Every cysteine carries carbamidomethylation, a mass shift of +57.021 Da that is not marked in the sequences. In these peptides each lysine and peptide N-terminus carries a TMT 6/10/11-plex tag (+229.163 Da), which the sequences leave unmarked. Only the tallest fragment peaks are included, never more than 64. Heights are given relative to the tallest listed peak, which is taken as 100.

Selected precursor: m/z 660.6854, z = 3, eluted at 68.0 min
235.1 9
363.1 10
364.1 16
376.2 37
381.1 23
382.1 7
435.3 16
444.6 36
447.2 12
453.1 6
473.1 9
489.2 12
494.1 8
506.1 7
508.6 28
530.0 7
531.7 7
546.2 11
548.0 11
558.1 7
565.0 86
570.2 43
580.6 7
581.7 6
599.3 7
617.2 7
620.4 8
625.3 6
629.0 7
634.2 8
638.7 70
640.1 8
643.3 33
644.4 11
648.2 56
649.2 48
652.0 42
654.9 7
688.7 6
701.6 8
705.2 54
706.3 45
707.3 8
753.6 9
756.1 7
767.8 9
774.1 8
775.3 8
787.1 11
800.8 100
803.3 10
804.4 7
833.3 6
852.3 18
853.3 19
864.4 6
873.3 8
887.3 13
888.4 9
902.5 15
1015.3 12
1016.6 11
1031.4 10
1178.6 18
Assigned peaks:
m/z 381.1: y3+
m/z 494.1: y4+
m/z 648.2: y6+
m/z 705.2: y7+
m/z 852.3: y8+
m/z 774.1: b5+
m/z 887.3: b6+
m/z 1015.3: b7+
m/z 565.0: b8++
m/z 638.7: b9++
m/z 800.8: b13++
m/z 864.4: b14++
m/z 364.1: y3-NH3+
m/z 756.1: b5-H2O+
m/z 382.1: y3+ M+1
m/z 888.4: b6+ M+1
Best match: LDDNSIQLFGPGIQPH
Estimated confidence: very strong
Mods: only the fixed ones
Molecular formula: C86[13C]4H139N22[15N]O27
Calculated mass: 1979.0315 Da
Mass error: +1.4 ppm
Protein's organism: Homo sapiens
Observed mass: 1979.034 Da
Order not fixed by the main ion series: L1-S5, P11-G12, P15-H16

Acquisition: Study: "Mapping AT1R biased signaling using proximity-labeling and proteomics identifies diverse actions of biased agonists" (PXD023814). In terms of species, the sample is from Homo sapiens. The sample: material: cells (streptavidin-enriched proximity-labeled proteins); genotype: doxycycline-inducible AT1R-APEX overexpression; extract: biotin-streptavidin enrichment; method: TMT multiplexed labeling, Orbitrap. The digest was prepared with trypsin. Acquired with CID fragmentation. MS2 resolution: low (0.5 m/z tolerance).